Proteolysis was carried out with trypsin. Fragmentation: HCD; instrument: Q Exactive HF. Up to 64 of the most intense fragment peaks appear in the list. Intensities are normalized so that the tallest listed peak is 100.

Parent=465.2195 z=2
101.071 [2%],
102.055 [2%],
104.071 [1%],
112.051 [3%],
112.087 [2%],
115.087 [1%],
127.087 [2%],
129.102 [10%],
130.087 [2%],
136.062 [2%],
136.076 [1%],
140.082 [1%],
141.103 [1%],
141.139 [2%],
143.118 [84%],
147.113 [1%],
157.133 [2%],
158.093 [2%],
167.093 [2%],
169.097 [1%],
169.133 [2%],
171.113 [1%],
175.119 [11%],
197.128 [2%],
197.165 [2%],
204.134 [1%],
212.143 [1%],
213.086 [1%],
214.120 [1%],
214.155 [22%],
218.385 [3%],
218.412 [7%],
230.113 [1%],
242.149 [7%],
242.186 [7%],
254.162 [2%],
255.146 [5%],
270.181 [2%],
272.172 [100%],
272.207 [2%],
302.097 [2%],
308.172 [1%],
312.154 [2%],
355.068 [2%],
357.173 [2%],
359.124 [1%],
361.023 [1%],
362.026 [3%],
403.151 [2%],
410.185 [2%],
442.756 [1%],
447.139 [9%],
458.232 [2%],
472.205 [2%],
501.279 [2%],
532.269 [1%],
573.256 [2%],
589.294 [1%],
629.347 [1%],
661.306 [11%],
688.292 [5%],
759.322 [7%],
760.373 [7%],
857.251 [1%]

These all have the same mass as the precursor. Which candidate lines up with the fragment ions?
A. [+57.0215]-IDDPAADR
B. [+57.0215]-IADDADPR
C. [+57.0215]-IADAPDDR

B: [+57.0215]-IADDADPR.

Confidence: 90%
Explained peaks: y2 at 272.172, a1 at 143.118, a2 at 214.155, y1 at 175.119, b2 at 242.149, y7 at 759.322, y2-NH3 at 255.146, y6 at 688.292, b4 at 472.205, y2-H2O at 254.162, imm R-NH3 at 112.087, y5 at 573.256, y4 at 458.232, y1-NH3 at 158.093, b3 at 357.173, int(ADD) at 302.097, b1 at 171.113, int(DP) at 213.086